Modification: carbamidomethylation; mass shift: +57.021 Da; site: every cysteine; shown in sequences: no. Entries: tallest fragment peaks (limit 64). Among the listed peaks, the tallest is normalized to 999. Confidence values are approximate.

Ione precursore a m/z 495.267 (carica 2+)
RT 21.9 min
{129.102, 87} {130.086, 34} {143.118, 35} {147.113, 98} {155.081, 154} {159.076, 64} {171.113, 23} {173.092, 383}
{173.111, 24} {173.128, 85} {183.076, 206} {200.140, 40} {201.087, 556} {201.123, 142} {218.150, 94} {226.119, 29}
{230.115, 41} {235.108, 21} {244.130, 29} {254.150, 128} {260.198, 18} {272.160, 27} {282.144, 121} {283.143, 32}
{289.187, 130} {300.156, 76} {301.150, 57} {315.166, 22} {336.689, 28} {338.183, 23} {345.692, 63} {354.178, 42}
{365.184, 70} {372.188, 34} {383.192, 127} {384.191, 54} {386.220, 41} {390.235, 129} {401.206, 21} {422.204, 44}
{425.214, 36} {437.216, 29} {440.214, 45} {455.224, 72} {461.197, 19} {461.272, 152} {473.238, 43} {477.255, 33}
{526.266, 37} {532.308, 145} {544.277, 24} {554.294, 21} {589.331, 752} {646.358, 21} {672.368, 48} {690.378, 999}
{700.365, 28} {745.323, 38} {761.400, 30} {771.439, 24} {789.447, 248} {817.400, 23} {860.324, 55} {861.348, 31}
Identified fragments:
129.10	y1-H2O
130.09	y1-NH3
143.12	AV-CO internal
147.11	y1
159.08	TG internal
171.11	AV internal
173.09	a2
183.08	b2-H2O
200.14	y2-H2O
201.09	b2
201.12	y2-NH3
218.15	y2
226.12	AAT-H2O internal
230.12	TGA internal
244.13	AAT internal
272.16	a3
282.14	b3-H2O
289.19	y3
300.16	b3
301.15	TGAA internal
315.17	AATA internal
336.69	y8-H2O 2+
345.69	y8 2+
383.19	b4-H2O
386.22	y9-H2O 2+
390.24	y4
401.21	b4
440.21	b5-H2O
461.27	y5
532.31	y6
589.33	y7
672.37	y8-H2O
690.38	y8
771.44	y9-H2O
789.45	y9
Best match: EAVTGAATAAK - 99%
Modified residues: none; Formula: C41H72N12O16; Monoisotopic mass: 988.5189 Da; Matched intensity: 80%; Backbone bonds with an ion: 9 of 10; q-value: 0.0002; Protein match: Uncharacterized protein (RvY_07570-1, A0A1D1V2M9); Residues: 425-435; Organism: Ramazzottius varieornatus; Residues whose order the peaks leave open: E1-A2

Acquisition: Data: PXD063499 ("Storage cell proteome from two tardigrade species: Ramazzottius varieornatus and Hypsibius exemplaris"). Species listed for the study: Ramazzottius varieornatus and Hypsibius exemplaris. Experimental condition: material: storage cells; treatment: starved 48 h. Digestion protease: trypsin. The instrument in this experiment was Orbitrap Exploris 480; ions were fragmented by HCD.